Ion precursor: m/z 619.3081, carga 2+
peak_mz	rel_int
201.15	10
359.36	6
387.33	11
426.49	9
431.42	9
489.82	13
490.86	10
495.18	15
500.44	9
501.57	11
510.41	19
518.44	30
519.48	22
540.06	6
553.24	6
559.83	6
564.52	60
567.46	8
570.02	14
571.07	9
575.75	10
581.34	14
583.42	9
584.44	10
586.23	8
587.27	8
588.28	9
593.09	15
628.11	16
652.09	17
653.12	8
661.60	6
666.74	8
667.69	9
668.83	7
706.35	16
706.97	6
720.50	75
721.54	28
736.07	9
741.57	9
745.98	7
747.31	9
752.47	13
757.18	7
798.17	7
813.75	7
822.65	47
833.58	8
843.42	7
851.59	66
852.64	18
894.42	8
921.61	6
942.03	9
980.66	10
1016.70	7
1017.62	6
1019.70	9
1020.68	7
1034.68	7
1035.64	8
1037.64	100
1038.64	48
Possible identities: {"SIGEMTTSNLGK": 0.99}
Precursor mass error: -0.3 ppm | Explained intensity: 46% | Protein: Winged helix-turn-helix transcriptional regulator (JK351_19885, A0A8T5CSR3) | Location: 30-41 | Taxon: Haloferax volcanii | Neutral mass: 1236.602 Da | Order not shown by the fragments: S1-I2, T6-S8, G11-K12
Explained peaks: y4+ (431.42); y7+ (720.50); y8+ (851.59); y8++ (426.49); y9+ (980.66); y10+ (1037.64); b2+ (201.15); b4+ (387.33); b9+ (921.61); b10+ (1034.68); y8-H2O+ (833.58); b10-H2O+ (1016.70); a4+ (359.36); y5-H2O+ or b5-H2O+ (500.44); y5+ or b5+ (518.44); y7+ M+1 (721.54); y8+ M+1 (852.64); y10+ M+1 (1038.64)

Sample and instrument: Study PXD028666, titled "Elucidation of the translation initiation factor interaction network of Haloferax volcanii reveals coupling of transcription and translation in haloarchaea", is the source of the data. The sample was sourced from Haloferax volcanii. Nickel-chelating Sepharose affinity eluates dialyzed, trypsin digested, C18 desalted; nanoLC on 50 cm C18 column, Orbitrap Velos Pro, data-dependent CID or HCD MS/MS; Proteome Discoverer SEQUEST search. The sample: material: cytoplasmic extract, nickel affinity eluate; extract: His6-tag co-affinity isolation, tryptic digest. Proteins were proteolysed with trypsin. Mass spectrometer LTQ Orbitrap Velos, fragmentation CID. Fragment masses are of low resolution, good to about 0.5 m/z.